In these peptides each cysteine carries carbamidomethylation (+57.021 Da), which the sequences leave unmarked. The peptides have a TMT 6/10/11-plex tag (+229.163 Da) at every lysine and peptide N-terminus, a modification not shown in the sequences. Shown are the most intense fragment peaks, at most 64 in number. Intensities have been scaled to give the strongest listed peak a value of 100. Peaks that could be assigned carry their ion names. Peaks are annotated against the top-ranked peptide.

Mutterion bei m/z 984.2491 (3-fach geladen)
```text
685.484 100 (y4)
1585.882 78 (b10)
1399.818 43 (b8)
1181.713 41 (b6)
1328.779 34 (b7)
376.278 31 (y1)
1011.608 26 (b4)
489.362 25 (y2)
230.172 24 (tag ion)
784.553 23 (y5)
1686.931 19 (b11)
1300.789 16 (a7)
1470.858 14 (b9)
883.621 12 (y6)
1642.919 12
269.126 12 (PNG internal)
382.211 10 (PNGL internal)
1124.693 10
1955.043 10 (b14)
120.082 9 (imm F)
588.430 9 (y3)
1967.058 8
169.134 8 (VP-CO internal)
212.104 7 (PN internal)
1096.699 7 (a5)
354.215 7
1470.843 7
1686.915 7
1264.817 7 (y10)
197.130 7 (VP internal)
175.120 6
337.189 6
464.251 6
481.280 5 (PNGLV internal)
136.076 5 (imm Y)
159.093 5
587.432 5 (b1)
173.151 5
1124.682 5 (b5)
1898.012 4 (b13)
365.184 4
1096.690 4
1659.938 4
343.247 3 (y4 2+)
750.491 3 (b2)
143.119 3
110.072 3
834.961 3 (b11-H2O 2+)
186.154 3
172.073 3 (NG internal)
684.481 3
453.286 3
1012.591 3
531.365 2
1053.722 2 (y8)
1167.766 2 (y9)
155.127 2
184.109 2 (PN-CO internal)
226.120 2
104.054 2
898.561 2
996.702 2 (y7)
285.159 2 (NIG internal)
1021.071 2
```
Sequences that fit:
#1 KYFNIGFAADTPNGLVVPVIK, 99%
Theoretical neutral mass: 2949.7300 Da
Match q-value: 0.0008
Measured neutral mass: 2949.725 Da
Residues the ladder does not order: F3-N4

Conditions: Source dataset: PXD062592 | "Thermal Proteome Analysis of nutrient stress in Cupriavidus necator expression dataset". Taxon: Cupriavidus necator H16. The study examines how Cupriavidus necator H16 responds to nitrogen limitation, which induces PHA bioplastic production. Cells were grown 48 h in minimal gluconate medium with full or limited ammonium. They were compared by expression proteomics and by TMT-labelled thermal proteome profiling of intact cells across a heat gradient. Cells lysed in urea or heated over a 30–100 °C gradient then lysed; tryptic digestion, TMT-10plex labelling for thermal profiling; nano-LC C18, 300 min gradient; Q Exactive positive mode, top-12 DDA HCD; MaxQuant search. Experimental condition: strain: H16; material: cells. Proteins were cut into peptides with trypsin. Acquisition instrument: Q Exactive. Fragments with a clear isotope pattern were recalculated as singly charged ions.